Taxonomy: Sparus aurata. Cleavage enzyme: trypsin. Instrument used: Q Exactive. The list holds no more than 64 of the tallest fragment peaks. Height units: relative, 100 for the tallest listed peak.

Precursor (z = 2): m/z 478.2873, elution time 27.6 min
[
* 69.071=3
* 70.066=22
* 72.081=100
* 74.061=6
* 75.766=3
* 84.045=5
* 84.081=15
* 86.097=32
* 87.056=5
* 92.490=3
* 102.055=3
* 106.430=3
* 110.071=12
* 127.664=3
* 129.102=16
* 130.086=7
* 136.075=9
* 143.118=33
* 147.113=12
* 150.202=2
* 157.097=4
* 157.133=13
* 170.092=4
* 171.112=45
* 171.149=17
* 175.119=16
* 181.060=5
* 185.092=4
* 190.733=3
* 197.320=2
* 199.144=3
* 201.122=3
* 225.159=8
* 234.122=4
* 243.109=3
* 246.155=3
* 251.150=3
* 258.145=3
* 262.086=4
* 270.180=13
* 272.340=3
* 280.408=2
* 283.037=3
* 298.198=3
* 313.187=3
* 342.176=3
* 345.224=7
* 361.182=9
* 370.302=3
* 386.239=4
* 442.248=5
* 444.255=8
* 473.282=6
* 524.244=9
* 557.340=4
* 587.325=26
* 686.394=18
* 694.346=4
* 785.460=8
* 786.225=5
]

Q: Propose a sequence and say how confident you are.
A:
1) VAVVNQVAR | confident

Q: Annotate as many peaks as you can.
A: Imm-V = 72.08; Imm-Q-NH3 = 84.05; Imm-N = 87.06; a2 = 143.12; b2 = 171.11; internal VV-CO = 171.15; y1 = 175.12; internal VV = 199.14; internal NQ = 243.11; y2 = 246.16; b3 = 270.18; internal VVN = 313.19; internal VNQ = 342.18; y3 = 345.22; y4 = 473.28; y5 = 587.33; y6 = 686.39; y7 = 785.46

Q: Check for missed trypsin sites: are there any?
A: Missed sites: 0.

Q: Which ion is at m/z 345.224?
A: m/z 345.224 corresponds to y3, i.e. the last 3 residues (VAR), charge 1+.